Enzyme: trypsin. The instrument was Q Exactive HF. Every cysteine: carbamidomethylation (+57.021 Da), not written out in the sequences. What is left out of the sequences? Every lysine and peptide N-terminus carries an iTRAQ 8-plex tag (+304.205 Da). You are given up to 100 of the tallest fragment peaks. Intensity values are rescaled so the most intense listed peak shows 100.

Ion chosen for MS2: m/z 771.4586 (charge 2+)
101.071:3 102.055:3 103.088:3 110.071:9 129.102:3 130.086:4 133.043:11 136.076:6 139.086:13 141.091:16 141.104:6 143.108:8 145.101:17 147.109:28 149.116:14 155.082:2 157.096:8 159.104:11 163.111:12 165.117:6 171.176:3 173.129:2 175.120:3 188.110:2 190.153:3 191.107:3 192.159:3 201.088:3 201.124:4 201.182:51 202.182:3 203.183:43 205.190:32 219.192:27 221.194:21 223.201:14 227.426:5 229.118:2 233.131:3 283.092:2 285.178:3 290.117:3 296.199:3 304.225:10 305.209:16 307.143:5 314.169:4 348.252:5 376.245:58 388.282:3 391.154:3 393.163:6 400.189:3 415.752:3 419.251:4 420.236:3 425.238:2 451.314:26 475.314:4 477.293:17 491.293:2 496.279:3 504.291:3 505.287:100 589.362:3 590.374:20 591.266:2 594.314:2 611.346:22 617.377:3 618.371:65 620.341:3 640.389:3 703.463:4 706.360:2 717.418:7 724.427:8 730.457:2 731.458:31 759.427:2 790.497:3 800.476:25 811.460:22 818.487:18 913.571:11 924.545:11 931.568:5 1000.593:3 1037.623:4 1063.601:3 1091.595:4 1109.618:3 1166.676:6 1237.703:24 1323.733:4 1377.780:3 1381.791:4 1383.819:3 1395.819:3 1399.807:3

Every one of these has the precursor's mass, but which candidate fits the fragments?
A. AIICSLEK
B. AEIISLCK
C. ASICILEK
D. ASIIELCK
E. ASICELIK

Answer: B, AEIISLCK. Matches among the b and y ions: 4 for A, 14 for B, 4 for C, 8 for D and 4 for E.

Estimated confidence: 0.99
Fragment annotation: b2 (505.29); b3 (618.37); b1 (376.25); b4 (731.46); y1 (451.31); b5-H2O (800.48); y2 (611.35); y4 (811.46); a3 (590.37); b5 (818.49); a2 (477.29); cleaved tag (305.21); Imm-C(cam) (133.04); y5 (924.55); y3 (724.43); y7 (1166.68); b6 (931.57); a1 (348.25); b7 (1091.60); y6 (1037.62); a4 (703.46); Imm-E (102.06); a7 (1063.60); y2-NH3 (594.31)